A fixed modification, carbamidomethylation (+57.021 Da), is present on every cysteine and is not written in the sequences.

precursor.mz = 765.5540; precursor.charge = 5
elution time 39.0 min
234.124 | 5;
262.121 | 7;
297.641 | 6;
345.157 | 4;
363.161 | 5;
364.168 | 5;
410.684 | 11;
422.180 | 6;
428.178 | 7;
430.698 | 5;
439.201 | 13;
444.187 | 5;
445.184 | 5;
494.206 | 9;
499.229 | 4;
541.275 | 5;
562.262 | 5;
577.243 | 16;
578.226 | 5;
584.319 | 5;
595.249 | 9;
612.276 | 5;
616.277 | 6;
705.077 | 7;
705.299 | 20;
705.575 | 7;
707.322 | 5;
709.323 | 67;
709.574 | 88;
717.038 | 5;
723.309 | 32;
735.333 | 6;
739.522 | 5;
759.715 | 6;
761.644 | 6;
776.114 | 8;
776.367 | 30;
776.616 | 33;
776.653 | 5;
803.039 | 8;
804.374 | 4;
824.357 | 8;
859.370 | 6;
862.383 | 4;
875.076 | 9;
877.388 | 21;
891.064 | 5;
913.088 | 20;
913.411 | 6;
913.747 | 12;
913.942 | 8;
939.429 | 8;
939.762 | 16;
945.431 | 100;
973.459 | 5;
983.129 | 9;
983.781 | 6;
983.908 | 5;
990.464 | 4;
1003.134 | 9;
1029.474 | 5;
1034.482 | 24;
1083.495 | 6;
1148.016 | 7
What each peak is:
m/z 562.262: y4
m/z 824.357: y6
m/z 913.942: y14^2+
m/z 1083.495: y17^2+
m/z 803.039: y19^3+
m/z 913.088: y22^3+
m/z 945.431: y23^3+
m/z 983.129: y24^3+
m/z 1034.482: y26^3+
m/z 262.121: b2
m/z 363.161: b3
m/z 494.206: b4
m/z 595.249: b5
m/z 723.309: b6
m/z 877.388: b8
m/z 990.464: b9
m/z 345.157: b3-H2O
m/z 577.243: b5-H2O
m/z 578.226: b5-NH3
m/z 705.299: b6-H2O
m/z 859.370: b8-H2O
m/z 973.459: b9-NH3
m/z 234.124: a2
m/z 428.178: internal PDTN
m/z 445.184: internal HSGY
Peptide candidates: {"NFTMTQPGLPDTNIQDHSGYLQFEHKFDDNWK": "fairly high, 90%"}
Modified residues: none; Formula: C171H243N45O54S; Calculated monoisotopic mass: 3822.7373 Da; Explained intensity: 44%; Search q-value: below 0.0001; Stretches of unproven order: N1-F2, P7-G8, D11-N13, I14-Q15, D16-S18, G19-K26, F27-D28, D29-K32

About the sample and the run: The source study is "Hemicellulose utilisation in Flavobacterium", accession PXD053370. Origin (species): Flavobacterium sp. F52. Sample details: strain: DSM2064 (UW101); material: whole cells; medium: minimal A medium with xyloglucan. Enzyme used for proteolysis: trypsin. Data acquired on Orbitrap Fusion.